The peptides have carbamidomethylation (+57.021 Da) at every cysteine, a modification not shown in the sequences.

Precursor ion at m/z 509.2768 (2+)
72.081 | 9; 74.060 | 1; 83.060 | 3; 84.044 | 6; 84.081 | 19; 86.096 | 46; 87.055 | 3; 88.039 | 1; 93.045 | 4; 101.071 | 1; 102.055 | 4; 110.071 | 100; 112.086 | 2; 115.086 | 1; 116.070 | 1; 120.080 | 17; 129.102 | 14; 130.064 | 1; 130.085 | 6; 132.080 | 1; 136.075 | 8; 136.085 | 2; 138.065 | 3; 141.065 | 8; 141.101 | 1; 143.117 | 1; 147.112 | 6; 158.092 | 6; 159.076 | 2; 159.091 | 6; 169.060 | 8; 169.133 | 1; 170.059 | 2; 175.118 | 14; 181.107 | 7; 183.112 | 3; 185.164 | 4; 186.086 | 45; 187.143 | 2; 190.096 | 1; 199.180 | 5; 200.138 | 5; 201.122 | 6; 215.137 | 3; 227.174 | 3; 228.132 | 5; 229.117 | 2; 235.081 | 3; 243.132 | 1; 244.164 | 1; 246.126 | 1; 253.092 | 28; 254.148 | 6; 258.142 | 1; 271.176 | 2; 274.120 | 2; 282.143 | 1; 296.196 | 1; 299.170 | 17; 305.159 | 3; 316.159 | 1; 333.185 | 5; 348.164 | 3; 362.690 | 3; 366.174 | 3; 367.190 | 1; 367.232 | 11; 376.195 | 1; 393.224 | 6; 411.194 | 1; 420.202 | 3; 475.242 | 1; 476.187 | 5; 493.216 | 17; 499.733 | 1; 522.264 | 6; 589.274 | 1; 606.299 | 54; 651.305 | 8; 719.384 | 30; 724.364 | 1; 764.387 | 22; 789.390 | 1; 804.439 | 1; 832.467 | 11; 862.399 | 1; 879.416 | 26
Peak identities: 175.118 = y1+, 333.185 = y3+, 493.216 = y4+, 606.299 = y5+, 719.384 = y6+, 832.467 = y7+, 186.086 = b2+, 299.170 = b3+, 316.159 = y3-NH3+, 476.187 = y4-NH3+, 589.274 = y5-NH3+, 169.060 = b2-NH3+, 282.143 = b3-NH3+, 158.092 = a2+, 271.176 = a3+, 74.060 = immonium T, 86.096 = immonium L/I, 87.055 = immonium N, 112.086 = immonium R-NH3
Peptide matches:
1. ANLIICGTR (99%)
Elemental formula: C42H76N14O13S | Theoretical neutral mass: 1016.5437 Da | Precursor error: -4.6 ppm | Intensity explained: 39% | Bond coverage: 6 of 8 | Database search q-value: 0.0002 | Organism: Mytilus edulis | Precursor neutral mass: 1016.539 Da

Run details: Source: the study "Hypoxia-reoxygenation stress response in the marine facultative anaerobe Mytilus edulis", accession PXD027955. Organism(s): Mytilus edulis. Experimental condition: material: digestive gland mitochondria; extract: phosphoprotein enrichment; treatment: normoxic control. Protease: trypsin. Which instrument? Q Exactive.